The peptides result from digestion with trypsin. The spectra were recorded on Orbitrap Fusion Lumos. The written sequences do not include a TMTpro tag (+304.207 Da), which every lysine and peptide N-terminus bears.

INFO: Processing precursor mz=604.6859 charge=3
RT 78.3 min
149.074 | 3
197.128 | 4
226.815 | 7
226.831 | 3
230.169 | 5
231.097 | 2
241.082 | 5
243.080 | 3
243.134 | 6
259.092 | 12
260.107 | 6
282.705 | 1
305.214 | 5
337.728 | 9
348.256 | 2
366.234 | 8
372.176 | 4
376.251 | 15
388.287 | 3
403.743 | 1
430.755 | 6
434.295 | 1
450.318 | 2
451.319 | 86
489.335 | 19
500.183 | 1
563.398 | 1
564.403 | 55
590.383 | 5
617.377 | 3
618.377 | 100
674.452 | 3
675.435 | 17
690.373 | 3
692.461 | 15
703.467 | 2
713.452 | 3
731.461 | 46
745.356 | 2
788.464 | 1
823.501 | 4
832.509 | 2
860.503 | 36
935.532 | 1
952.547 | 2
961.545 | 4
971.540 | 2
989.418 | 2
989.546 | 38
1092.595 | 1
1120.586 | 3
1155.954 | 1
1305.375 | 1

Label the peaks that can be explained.
451.32,y1
564.40,y2
282.71,y2 2+
692.46,y3
823.50,y4
952.55,y5
376.25,b1
489.34,b2
618.38,b3
731.46,b4
860.50,b5
989.55,b6
1120.59,b7
434.30,y1-NH3
674.45,y3-H2O
675.44,y3-NH3
403.74,y4-NH3 2+
713.45,b4-H2O
971.54,b6-H2O
348.26,a1
590.38,a3
703.47,a4
832.51,a5
961.55,a6
1092.60,a7
231.10,internal EE-CO
241.08,internal EE-H2O
243.13,internal LE
259.09,internal EE
260.11,internal MQ
372.18,internal EIE
305.21,intact tag

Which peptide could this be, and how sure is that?
ALEIEEMQLK, probability 99%

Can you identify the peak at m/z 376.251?
mz=376.251; ion=b1; description=the first residue (A), charge 1+

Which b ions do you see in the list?
b1, b2, b3, b4, b5, b6 and b7.